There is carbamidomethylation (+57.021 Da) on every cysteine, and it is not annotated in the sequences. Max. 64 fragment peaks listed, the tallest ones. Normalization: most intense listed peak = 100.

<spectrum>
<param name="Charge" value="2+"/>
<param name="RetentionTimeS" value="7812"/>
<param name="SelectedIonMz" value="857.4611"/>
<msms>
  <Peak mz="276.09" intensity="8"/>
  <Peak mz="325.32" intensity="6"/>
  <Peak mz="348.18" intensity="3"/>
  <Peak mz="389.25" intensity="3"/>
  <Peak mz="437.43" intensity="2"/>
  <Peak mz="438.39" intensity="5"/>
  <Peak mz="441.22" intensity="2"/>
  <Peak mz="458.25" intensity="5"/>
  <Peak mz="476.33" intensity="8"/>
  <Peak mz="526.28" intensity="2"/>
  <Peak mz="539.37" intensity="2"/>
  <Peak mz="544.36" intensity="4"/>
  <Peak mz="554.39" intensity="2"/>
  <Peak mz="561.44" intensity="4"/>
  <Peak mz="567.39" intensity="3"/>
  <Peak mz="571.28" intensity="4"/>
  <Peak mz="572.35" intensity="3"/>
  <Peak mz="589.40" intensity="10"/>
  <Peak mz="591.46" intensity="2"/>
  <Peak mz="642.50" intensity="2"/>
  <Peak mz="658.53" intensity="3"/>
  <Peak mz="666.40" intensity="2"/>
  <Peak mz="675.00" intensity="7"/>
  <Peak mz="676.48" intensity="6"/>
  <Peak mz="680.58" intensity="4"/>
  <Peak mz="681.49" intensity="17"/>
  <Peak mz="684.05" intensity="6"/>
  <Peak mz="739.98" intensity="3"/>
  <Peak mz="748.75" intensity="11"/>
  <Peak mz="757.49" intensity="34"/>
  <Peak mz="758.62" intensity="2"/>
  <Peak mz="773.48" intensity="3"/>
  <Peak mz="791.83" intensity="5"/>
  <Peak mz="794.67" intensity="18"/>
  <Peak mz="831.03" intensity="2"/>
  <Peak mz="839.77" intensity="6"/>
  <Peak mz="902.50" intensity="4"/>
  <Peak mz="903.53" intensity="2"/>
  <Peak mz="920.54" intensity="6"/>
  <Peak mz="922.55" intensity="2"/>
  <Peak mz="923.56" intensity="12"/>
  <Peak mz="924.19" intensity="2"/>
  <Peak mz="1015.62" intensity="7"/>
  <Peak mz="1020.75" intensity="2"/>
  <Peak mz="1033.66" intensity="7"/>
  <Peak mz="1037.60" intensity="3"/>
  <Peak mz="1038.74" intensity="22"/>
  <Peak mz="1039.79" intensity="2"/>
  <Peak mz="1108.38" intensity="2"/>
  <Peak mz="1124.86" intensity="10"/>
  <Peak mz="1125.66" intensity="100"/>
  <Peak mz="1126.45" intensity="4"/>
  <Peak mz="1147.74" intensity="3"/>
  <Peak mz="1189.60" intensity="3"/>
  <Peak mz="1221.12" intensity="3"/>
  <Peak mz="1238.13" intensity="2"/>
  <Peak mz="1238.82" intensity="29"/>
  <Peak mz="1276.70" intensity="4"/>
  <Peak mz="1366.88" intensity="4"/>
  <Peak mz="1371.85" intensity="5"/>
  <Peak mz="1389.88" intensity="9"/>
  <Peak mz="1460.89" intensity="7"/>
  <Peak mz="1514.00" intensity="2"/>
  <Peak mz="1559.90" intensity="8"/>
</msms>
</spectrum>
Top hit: SIFQISDEINELAVK(+8.01), 99%
Mods: a heavy SILAC label on K15; Molecular formula: C70[13C]6H124N16[15N]2O26; Error: +0.0 ppm; Share of listed intensity explained: 79%; From protein: Dihydrolipoyllysine-residue acetyltransferase component of pyruvate dehydrogenase complex (pdhC, Q59821); Protein positions: 316-330; Order taken from the database: S1-I2
Assignments:
325.32  y3
348.18  b3
438.39  y4
458.25  b4-H2O
476.33  b4
561.44  a5
567.39  y5
589.40  b5
658.53  b6-H2O
676.48  b6
681.49  y6
684.05  y12++
748.75  y13-H2O++
757.49  y13++
773.48  b7-H2O
794.67  y7
902.50  b8-H2O
920.54  b8
923.56  y8
1015.62  b9-H2O
1033.66  b9
1038.74  y9
1039.79  y9 isotope
1125.66  y10
1147.74  b10
1238.82  y11
1276.70  b11
1366.88  y12
1371.85  b12-H2O
1389.88  b12
1460.89  b13
1514.00  y13
1559.90  b14

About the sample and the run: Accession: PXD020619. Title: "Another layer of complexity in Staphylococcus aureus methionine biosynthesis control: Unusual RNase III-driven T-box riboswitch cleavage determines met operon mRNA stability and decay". The sample was obtained from Staphylococcus aureus subsp. aureus str. Newman. Enzyme: trypsin. The method of fragmentation was CID. Fragment masses are of low resolution, good to about 0.5 m/z.